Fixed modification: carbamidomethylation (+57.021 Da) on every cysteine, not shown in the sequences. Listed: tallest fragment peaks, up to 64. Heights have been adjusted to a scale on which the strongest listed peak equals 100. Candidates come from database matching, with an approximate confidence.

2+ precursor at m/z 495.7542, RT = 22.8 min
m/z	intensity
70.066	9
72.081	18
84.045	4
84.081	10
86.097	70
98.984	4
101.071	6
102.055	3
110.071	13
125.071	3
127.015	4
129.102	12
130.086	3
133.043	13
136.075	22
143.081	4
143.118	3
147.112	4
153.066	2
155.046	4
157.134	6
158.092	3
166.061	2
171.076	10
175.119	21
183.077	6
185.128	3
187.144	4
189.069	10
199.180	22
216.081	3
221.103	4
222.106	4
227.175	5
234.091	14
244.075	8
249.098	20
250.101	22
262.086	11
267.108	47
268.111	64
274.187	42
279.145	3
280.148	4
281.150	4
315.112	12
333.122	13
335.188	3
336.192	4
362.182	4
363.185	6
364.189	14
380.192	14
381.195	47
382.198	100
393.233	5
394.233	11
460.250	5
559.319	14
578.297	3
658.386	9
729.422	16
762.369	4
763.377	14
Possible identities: {"CTAVVADVR": 0.99}
Chemical formula: C40H71N13O14S | Error: -2.6 ppm | Bonds covered: 6 of 8 | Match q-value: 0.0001 | Residues whose order the peaks leave open: C1-T2, A6-D7
Identified fragments: {"72.081": "V immonium", "133.043": "a1+", "158.092": "y1-NH3+", "175.119": "y1+", "234.091": "a2+", "244.075": "b2-H2O+", "262.086": "b2+", "274.187": "y2+", "315.112": "b3-H2O+", "333.122": "b3+", "460.250": "y4+", "559.319": "y5+", "658.386": "y6+", "729.422": "y7+"}

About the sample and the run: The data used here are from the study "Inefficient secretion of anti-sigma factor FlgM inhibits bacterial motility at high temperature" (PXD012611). The biological source of the sample is Escherichia coli. Proteins were digested with trypsin. Run on Q Exactive.